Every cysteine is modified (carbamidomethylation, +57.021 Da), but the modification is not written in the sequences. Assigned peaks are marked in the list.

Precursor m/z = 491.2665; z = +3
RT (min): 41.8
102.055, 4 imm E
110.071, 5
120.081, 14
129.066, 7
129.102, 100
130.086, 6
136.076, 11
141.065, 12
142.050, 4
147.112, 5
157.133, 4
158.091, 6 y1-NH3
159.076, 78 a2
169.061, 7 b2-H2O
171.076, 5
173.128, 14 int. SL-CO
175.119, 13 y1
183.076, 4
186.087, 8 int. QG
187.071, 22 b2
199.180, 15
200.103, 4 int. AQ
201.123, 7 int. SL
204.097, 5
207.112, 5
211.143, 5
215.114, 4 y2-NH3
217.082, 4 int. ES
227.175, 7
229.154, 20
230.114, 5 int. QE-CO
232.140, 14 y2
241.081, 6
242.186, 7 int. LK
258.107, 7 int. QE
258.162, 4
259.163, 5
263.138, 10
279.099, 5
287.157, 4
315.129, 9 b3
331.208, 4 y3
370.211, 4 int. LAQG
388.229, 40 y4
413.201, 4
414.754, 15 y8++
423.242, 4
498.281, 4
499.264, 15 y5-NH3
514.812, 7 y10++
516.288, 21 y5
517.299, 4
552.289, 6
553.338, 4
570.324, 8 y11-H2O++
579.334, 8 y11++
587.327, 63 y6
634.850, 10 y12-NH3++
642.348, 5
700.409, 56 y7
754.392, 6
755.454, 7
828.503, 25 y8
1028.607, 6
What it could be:
1. DAQESLKLAQGVGR 99%
Formula: C61H106N20O22
Mass error: -0.9 ppm
Matched intensity: 61%
Backbone bonds with an ion: 11 of 13
Precursor neutral mass: 1470.778 Da

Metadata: Proteins were subjected to digestion with trypsin. Fragmentation was carried out by HCD, with Q Exactive as the instrument.